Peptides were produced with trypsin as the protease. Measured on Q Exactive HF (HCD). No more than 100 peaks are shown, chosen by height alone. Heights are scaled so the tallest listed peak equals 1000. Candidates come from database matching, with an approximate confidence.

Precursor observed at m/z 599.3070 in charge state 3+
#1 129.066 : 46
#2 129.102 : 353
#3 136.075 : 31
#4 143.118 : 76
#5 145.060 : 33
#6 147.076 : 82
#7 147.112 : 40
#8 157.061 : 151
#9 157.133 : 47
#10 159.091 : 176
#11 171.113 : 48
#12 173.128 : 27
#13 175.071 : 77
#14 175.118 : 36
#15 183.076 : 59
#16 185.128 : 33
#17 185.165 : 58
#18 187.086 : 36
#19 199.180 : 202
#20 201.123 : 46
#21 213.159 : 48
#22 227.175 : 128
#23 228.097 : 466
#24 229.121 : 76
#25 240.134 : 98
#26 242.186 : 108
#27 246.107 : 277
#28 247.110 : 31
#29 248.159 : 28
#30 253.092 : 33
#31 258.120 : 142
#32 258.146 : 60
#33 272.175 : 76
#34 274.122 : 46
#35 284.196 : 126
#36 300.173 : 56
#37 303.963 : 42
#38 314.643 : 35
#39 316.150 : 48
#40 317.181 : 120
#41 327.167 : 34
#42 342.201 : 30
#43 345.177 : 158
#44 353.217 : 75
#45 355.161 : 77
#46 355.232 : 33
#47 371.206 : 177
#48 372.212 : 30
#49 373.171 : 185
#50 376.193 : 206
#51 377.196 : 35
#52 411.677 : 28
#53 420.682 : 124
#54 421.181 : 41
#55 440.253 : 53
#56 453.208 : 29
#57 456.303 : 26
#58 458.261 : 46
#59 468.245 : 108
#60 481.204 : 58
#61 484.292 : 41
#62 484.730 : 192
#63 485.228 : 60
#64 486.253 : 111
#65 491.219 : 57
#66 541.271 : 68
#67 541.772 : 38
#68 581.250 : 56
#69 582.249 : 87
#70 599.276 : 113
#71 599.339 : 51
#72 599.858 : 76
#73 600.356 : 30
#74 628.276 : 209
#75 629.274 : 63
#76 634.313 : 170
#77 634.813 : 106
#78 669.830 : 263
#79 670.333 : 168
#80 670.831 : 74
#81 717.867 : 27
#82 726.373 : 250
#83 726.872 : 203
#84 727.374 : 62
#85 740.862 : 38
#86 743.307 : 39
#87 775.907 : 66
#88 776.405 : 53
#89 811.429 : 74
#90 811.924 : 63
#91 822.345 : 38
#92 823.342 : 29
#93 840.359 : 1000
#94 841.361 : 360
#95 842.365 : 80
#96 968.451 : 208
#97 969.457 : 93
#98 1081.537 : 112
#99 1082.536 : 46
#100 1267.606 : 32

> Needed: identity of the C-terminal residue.
It is arginine (R).

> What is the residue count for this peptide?
Number of residues: 17.

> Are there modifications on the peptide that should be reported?
The answer is no.

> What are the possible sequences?
SSAVLAWLKPDHDGGSR
Certainty: 99%

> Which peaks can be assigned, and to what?
int AV-CO 143.118
int GS 145.060
a2 147.076
b2-H2O 157.061
int LA-CO 157.133
imm W 159.091
int AV 171.113
b2 175.071
y1 175.118
int LA 185.128
int VL-CO 185.165
int VL 213.159
b3-H2O 228.097
int SAV-H2O 240.134
int LK 242.186
b3 246.107
b3 iso1 247.110
int DH 253.092
int SAV 258.146
int WL-CO 272.175
int AVL 284.196
int WL 300.173
y6(2+) 314.643
a4 317.181
b4-H2O 327.167
b4 345.177
int AVLA 355.232
int LAW 371.206
int LAW iso1 372.212
y4 376.193
y4 iso1 377.196
y8-H2O(2+) 411.677
y8(2+) 420.682
y8(2+) iso1 421.181
b5-H2O 440.253
b5 458.261
int LAWL 484.292
y9(2+) 484.730
y9(2+) iso1 485.228
y5 491.219
y10(2+) 541.271
y10(2+) iso1 541.772
y6 628.276
y6 iso1 629.274
y11(2+) 634.313
y11(2+) iso1 634.813
y12(2+) 669.830
y12(2+) iso1 670.333
y12(2+) iso2 670.831
y13(2+) 726.373
y13(2+) iso1 726.872
y13(2+) iso2 727.374
y7 743.307
y14(2+) 775.907
y14(2+) iso1 776.405
y15(2+) 811.429
y15(2+) iso1 811.924
y8-H2O 822.345
y8-H2O iso1 823.342
y8 840.359
y8 iso1 841.361
y8 iso2 842.365
y9 968.451
y9 iso1 969.457
y10 1081.537
y10 iso1 1082.536
y11 1267.606

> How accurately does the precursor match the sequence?
The deviation from the calculated m/z of 599.3077 is -1.2 ppm.